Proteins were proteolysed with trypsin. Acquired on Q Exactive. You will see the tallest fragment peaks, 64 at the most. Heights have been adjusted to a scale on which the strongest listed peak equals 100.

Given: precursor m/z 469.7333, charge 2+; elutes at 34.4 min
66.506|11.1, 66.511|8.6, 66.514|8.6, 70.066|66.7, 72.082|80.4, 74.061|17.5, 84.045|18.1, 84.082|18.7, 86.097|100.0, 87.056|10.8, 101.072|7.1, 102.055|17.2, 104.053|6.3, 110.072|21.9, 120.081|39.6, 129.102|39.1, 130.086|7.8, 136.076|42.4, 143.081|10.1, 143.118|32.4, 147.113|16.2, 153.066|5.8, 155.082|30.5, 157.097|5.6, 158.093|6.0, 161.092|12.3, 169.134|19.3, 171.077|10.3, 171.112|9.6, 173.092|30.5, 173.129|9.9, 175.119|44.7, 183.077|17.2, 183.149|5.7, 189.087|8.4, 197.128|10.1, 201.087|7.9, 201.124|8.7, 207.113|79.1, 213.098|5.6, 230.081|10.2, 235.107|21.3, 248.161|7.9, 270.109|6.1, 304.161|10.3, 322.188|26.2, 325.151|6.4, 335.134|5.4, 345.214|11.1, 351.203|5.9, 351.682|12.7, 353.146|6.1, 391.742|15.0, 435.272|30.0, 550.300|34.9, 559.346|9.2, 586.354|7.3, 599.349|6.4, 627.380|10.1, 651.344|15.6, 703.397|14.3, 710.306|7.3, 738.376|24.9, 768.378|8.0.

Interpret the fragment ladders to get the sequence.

The precursor m/z of 469.7333 at charge 2+ translates to a neutral mass of 937.452 Da.

y-ion ladder, read starting at the C-terminus, from H2O plus a proton (19.018):
y1 175.119: +156.101 = R
y2 322.188: +147.069 = F
y3 435.272: +113.084 = L/I
y4 550.300: +115.028 = D
y5 651.344: +101.044 = T
y6 738.376: +87.032 = S
What remains between the final y ion and the whole peptide (MH+)? 200.08 = a gap, perhaps A + E

Putting the steps together: (200.08 Da)STDLFR. This is not a full sequence. Any L could be I.

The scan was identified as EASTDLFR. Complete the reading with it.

200.08 Da is EA, whose residues add up to 200.080.
Total: 937.451 Da calculated, 937.452 Da from the precursor.

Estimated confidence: high, 99%
Identified fragments: imm. T at 74.061, imm. E-H2O at 84.045, imm. L/I at 86.097, a1 at 102.055, imm. F at 120.081, y1-NH3 at 158.093, a2 at 173.092, y1 at 175.119, b2-H2O at 183.077, b2 at 201.087, b3-H2O at 270.109, y2 at 322.188, y3 at 435.272, y4 at 550.300, y5 at 651.344, y6 at 738.376